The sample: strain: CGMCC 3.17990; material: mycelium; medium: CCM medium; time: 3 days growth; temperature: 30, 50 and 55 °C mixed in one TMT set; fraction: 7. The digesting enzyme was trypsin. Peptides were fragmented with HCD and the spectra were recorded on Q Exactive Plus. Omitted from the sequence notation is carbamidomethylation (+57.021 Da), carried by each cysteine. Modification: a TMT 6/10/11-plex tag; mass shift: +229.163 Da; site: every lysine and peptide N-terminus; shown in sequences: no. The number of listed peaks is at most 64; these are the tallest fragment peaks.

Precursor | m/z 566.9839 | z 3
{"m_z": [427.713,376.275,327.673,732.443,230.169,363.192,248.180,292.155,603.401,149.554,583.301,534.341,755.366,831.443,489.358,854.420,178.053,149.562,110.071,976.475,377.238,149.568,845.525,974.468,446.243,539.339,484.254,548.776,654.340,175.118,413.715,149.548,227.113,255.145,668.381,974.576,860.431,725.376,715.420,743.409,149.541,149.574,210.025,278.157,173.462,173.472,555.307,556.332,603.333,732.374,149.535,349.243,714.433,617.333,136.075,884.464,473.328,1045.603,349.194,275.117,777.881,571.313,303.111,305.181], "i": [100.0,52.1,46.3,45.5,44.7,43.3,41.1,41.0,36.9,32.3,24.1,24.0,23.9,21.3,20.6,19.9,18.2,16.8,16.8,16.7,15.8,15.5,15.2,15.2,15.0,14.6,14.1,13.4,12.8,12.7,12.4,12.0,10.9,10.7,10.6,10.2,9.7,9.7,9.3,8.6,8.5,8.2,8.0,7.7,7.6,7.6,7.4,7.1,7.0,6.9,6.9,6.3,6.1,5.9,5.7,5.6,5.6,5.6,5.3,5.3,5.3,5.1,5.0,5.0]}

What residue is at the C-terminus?
K, that is, lysine.

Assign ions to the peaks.
376.28 y1 +K | 489.36 y2 +L | 603.40 y3 +N | 732.44 y4 +E | 845.53 y5 +I | 974.58 y6 +E | 1045.60 y7 +A | 446.24 b2 +SE | 583.30 b3 +H | 292.16 b3^2+ | 654.34 b4 +A | 327.67 b4^2+ | 725.38 b5 +A | 363.19 b5^2+ | 854.42 b6 +E | 427.71 b6^2+ | 484.25 b7^2+ +I | 548.78 b8^2+ +E | 714.43 y4-18 | 715.42 y4-17 | 555.31 a3 | 110.07 imm(H) | 230.17 intact tag

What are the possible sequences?
SEHAAEIENLK
Match probability: 99%
Could also be: none

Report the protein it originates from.
Uncharacterized protein (CTHT_0043130, G0SAQ6, Chaetomium thermophilum), residues 429 to 439.

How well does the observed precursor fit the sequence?
The expected m/z is 566.9857, making the error -3.2 ppm.

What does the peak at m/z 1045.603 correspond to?
m/z 1045.603 is assigned as y7, that is, the last 7 residues (AEIENLK), charge 1+.

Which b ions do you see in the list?
b2, b3, b4, b5, b6, b7 and b8.